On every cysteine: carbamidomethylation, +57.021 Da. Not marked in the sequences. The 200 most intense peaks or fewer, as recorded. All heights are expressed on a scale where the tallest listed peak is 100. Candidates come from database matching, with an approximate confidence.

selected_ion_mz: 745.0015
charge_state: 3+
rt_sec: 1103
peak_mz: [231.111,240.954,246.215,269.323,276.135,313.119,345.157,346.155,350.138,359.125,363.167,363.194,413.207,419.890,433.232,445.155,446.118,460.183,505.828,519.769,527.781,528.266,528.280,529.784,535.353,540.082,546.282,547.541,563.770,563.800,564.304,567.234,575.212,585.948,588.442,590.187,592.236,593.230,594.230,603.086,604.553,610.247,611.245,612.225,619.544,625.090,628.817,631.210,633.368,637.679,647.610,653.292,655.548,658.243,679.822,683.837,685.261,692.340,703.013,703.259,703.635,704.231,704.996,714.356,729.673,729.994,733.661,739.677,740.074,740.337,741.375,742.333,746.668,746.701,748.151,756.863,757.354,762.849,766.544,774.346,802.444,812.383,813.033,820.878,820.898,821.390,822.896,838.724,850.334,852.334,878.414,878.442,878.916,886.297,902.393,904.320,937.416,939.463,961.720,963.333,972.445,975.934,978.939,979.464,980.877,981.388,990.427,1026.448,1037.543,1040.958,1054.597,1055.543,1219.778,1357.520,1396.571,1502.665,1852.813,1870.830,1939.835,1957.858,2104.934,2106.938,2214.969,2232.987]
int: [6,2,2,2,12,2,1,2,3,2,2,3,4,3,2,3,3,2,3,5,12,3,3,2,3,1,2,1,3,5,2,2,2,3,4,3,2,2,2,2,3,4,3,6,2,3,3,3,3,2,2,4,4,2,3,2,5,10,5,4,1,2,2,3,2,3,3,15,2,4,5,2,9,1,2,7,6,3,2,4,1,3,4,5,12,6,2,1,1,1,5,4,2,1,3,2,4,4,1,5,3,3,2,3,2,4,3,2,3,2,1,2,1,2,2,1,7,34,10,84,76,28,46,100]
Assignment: GAFSDDQEEEAPSRPAGPHVH
Match confidence: 99%
Theoretical neutral mass: 2231.9832 Da; Bond coverage: 10 of 20; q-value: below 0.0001; Source protein: Uncharacterized protein (CCNA_02774, A0A0H3C9Y6); Protein's organism: Caulobacter vibrioides
Assigned peaks:
| m/z | ion |
|---|---|
| 2232.987 | precursor+ |
| 1957.858 | y(18)+ |
| 2104.934 | y(19)+ |
| 1870.830 | y(17)+ |
| 527.781 | y(10)++ |
| 276.135 | b(3)+ |
| 820.898 | y(15)++ |
| 1939.835 | y(18)-H2O+ |
| 692.340 | y(13)++ |
| 1852.813 | y(17)-H2O+ |
| 756.863 | y(14)++ |
| 878.414 | y(16)++ |
| 703.259 | b(7)-H2O+ |
| 653.292 | y(18)+++ |
| 812.383 | y(15)-NH3++ |
| 714.356 | y(7)+ |
| 1037.543 | y(10)-NH3+ |
| 528.280 | y(10)++ isotope |
| 460.183 | b(5)-H2O+ |
| 593.230 | b(6)+ |
| 683.837 | y(13)-NH3++ |
| 575.212 | b(6)-H2O+ |
| 363.167 | b(4)+ |
| 878.916 | y(16)++ isotope |
| 546.282 | y(5)+ |
| 850.334 | b(8)+ |
| 345.157 | b(4)-H2O+ |

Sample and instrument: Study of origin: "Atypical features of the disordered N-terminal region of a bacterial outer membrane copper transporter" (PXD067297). Organism of origin: Caulobacter vibrioides NA1000. Conditions of this sample: strain: NA1000; medium: PYE. Digestion was done with trypsin. Tandem mass spectra were obtained on timsTOF Pro.